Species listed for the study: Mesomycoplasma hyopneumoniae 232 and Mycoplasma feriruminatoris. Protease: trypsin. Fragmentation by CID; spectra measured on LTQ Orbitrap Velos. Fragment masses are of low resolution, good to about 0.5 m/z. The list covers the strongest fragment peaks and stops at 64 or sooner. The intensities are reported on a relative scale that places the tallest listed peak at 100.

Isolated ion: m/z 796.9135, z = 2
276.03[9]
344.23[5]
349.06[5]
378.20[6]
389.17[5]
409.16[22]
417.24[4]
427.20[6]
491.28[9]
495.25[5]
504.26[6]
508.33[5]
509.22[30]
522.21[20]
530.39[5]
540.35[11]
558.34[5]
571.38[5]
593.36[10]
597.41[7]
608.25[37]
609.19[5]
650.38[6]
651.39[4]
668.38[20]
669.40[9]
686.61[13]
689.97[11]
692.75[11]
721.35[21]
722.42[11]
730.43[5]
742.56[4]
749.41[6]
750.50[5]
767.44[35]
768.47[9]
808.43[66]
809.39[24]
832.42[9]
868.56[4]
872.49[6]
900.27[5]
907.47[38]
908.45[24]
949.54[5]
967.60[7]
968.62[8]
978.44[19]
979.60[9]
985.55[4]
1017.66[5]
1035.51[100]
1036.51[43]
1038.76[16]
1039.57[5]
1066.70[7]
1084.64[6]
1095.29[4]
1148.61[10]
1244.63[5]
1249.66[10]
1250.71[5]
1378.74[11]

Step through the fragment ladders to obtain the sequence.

The precursor appears at m/z 796.9135 with charge 2+; its neutral mass is 1591.812 Da.

The y series is read from the C-terminus and starts from water plus a proton (19.018):
y 349.06: +330.04 = a gap (residues unknown)
y 509.22: +160.16 = C(+57.02)
y 608.25: +99.03 = V
y 721.35: +113.10 = L/I
y 808.43: +87.08 = S
y 907.47: +99.04 = V
y 978.44: +70.97 = A
y 1035.51: +57.07 = G
y 1148.61: +113.10 = L/I
y 1249.66: +101.05 = T
y 1378.74: +129.08 = E
Subtract the last y ion from the whole peptide (MH+): 214.08 = a gap (could be D + V, or L/I + T, in either order)

The b-ion series, read from the N-terminus, with a start of 1.007 (one proton):
b 344.23: +343.22 = a gap (residues unknown)
b 558.34: +214.11 = a gap (could be D + V, or L/I + T, in either order)
b 872.49: +314.15 = a gap (could be K/Q + W, in either order)
b 985.55: +113.06 = L/I
b 1084.64: +99.09 = V
b 1244.63: +159.99 = C(+57.02)
Last b -> MH+ - H2O (whole peptide): 330.18 = a gap (residues unknown)

These steps get as far as {214.08}ETLGAVSLVC[+57.0215]{330.04}, leaving the gaps open. Read L as L or I.

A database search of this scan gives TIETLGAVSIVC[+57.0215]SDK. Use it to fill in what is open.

Gap 214.08 -> TI (214.132)
Gap 330.04 -> SDK (330.154)
Its calculated mass is 1591.813 Da, and the precursor gives 1591.812.

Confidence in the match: firm
Marked peaks: 349.06 [y3+], 509.22 [y4+], 608.25 [y5+], 721.35 [y6+], 808.43 [y7+], 907.47 [y8+], 978.44 [y9+], 1035.51 [y10+], 1148.61 [y11+], 1249.66 [y12+], 1378.74 [y13+], 689.97 [y13++], 344.23 [b3+], 558.34 [b5+], 872.49 [b9+], 985.55 [b10+], 1084.64 [b11+], 1244.63 [b12+], 491.28 [y4-H2O+], 1017.66 [y10-H2O+], 427.20 [b4-H2O+], 540.35 [b5-H2O+], 597.41 [b6-H2O+], 668.38 [b7-H2O+], 767.44 [b8-H2O+], 967.60 [b10-H2O+], 1066.70 [b11-H2O+], 417.24 [a4+], 530.39 [a5+], 609.19 [y5+ iso1], 669.40 [b7-H2O+ iso1], 722.42 [y6+ iso1], 768.47 [b8-H2O+ iso1], 809.39 [y7+ iso1], 908.45 [y8+ iso1], 979.60 [y9+ iso1], 1036.51 [y10+ iso1], 1250.71 [y12+ iso1]